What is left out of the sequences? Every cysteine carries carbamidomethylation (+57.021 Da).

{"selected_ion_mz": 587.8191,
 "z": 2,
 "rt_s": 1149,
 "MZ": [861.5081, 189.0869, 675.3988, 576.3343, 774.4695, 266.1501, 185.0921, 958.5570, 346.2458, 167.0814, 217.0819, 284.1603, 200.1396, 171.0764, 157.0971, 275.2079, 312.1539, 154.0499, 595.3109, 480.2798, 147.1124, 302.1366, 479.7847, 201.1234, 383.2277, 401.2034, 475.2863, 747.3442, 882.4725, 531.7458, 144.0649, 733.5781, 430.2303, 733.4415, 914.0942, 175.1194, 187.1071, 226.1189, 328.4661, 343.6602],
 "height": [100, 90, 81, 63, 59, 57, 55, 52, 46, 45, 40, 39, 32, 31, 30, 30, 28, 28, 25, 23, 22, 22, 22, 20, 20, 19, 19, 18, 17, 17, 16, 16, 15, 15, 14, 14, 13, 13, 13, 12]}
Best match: SEPSVVTEAKK
Match confidence: very high
Modifications: none
Elemental formula: C50H87N13O19
Precursor mass error: -0.4 ppm
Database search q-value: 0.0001
Protein match: MICOS complex subunit MIC60 (MMYC01_200350, A0A175WHY0)
Precursor neutral mass: 1173.624 Da
Residues the ladder does not order: S1-E2
Marked peaks: y1 = 147.11, y2 = 275.21, y3 = 346.25, y4 = 475.29, y5 = 576.33, y6 = 675.40, y7 = 774.47, y8 = 861.51, y9 = 958.56, y9 2+ = 479.78, b2 = 217.08, a2 = 189.09, int(PS-CO) = 157.10, int(PS-H2O) = 167.08, int(PS) = 185.09, int(SV) = 187.11, int(AK) = 200.14, int(VT) = 201.12, int(PSV-H2O) = 266.15, int(PSV) = 284.16, int(TEA) = 302.14, int(PSVV) = 383.23, int(VTEA) = 401.20, int(TEAK) = 430.23

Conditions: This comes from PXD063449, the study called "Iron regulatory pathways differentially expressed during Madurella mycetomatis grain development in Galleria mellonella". In terms of species, the sample is from Madurella mycetomatis. Mycelia grown 7 days in iron-deplete medium, ground in liquid nitrogen, SDS lysis, FASP tryptic digest; 250 ng peptides on Dionex RSLCnano with Q Exactive, 2 h 13 min gradient, Top15 DDA; Proteome Discoverer search. Conditions of this sample: strain: MM55; material: mycelia; treatment: iron limitation; time: 7 days; medium: iron-deplete yeast nitrogen base with glucose and glutamine, pH 6.5; extract: SDS lysate, FASP tryptic digest. The peptides come from proteins digested with trypsin. MS/MS on Q Exactive, fragmentation by HCD.